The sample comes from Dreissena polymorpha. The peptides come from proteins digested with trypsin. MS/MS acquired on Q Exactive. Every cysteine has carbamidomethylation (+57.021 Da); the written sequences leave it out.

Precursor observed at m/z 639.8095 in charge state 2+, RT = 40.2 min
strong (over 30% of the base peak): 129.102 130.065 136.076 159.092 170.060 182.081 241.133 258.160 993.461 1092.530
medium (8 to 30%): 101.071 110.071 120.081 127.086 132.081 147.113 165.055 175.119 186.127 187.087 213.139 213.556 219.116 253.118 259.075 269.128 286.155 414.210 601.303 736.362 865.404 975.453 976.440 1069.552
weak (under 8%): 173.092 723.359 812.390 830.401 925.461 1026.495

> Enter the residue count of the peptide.
A total of 10 residues.

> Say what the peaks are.
y1	182.081
y2	253.118
y6	736.362
y7	865.404
y8	993.461
y9	1092.530
b2	286.155
b3	414.210
b8	1026.495
y8-H2O	975.453
y8-NH3	976.440
a2	258.160
int(TA)	173.092
immonium Q	101.071
immonium Y	136.076
immonium W	159.092

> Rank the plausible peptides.
WVQERPETAY - 0.99

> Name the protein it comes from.
Glutathione S-transferase (DPMN_004072, A0A9D4MMT1), residues 201 to 210.

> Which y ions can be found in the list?
y1, y2, y6, y7, y8 and y9.

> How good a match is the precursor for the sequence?
Since the calculated m/z is 639.8093, the error works out to +0.3 ppm.